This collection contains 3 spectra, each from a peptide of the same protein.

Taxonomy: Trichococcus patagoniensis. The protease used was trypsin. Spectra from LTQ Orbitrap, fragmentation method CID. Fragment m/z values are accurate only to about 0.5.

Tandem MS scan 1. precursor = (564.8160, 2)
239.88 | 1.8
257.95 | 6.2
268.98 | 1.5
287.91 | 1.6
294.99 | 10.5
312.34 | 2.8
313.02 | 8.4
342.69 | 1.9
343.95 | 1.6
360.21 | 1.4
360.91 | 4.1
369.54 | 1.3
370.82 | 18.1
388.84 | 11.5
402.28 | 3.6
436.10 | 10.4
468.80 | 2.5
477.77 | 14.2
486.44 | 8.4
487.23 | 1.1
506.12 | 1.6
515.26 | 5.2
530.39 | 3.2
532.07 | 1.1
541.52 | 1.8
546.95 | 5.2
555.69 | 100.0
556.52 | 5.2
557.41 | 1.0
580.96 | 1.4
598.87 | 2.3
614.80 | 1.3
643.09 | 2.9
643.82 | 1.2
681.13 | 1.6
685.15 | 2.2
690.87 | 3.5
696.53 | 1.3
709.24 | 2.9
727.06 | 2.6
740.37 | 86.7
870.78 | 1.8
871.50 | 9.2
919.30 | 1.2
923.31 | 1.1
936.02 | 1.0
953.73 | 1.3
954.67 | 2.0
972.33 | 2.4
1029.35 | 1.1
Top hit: VGTMPLQNLR
How sure: 0.99
Peaks accounted for: 555.69 is precursor-H2O++; 740.37 is y6; 370.82 is y6++ or b4-H2O; 477.77 is y8-H2O++; 388.84 is b4; 436.10 is y7++; 871.50 is y7; 486.44 is y8++; 257.95 is b3; 515.26 is y9++; 360.91 is a4; 402.28 is y3; 643.09 is y5; 709.24 is b7-H2O; 727.06 is b7; 972.33 is y8

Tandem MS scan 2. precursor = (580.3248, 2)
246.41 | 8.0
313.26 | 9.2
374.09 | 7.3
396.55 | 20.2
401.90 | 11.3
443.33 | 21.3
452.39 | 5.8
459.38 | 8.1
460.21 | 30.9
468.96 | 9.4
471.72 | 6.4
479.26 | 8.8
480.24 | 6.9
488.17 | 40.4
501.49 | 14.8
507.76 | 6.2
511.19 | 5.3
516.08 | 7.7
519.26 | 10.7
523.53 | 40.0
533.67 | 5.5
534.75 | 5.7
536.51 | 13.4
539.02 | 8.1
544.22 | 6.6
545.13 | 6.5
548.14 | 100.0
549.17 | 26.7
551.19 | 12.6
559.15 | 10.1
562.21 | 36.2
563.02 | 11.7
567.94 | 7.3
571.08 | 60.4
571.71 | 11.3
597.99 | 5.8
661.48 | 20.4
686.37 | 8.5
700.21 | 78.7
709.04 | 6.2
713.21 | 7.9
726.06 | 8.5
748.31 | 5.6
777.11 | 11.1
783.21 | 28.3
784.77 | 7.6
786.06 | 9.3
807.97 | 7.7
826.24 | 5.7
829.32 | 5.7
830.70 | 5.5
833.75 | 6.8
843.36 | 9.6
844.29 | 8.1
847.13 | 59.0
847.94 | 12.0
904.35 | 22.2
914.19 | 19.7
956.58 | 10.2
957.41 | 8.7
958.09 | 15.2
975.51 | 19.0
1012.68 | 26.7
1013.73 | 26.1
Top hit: IAKM[Oxidation]PEVEVK
How sure: 0.99
Peaks accounted for: 700.21 is y6; 571.08 is precursor-H2O++; 847.13 is y7; 488.17 is y8++; 523.53 is y9++; 460.21 is b4; 443.33 is b4-NH3; 914.19 is b8; 975.51 is y8; 847.94 is y7 13C; 313.26 is b3; 686.37 is b6; 829.32 is y7-H2O

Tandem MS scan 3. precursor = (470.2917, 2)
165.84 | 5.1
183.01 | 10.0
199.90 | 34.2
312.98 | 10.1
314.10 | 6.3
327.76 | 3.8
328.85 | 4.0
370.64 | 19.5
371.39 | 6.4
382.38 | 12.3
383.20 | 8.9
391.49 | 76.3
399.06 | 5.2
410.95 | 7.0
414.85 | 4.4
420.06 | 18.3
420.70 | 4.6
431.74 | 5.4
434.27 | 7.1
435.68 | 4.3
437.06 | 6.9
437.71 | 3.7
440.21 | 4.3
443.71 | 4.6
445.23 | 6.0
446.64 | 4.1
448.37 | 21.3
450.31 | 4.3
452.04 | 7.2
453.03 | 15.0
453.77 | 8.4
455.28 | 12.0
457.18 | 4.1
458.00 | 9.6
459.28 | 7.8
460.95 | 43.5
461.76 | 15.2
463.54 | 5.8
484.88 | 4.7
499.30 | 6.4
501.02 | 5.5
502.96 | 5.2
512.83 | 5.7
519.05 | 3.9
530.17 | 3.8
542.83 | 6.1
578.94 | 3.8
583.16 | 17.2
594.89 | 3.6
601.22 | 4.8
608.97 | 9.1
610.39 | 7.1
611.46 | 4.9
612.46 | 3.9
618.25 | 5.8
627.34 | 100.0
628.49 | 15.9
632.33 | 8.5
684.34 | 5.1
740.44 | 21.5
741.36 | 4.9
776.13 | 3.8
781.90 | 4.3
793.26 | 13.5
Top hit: AQIPVRQK
How sure: 0.95
Peaks accounted for: 627.34 is y5; 460.95 is precursor-H2O++; 199.90 is b2; 740.44 is y6; 370.64 is y6++; 628.49 is y5 13C; 793.26 is b7; 312.98 is b3; 183.01 is b2-NH3; 741.36 is y6 13C; 530.17 is y4

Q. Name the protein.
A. 23S rRNA m(5)U-1939 methyltransferase (C8U37_10689, A0A2T5IMB5).

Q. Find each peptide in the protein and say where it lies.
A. VGTMPLQNLR (86-95), IAKMPEVEVK (114-123), AQIPVRQK (138-145).

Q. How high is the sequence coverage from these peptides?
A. 28 of 460 residues, which is 6%.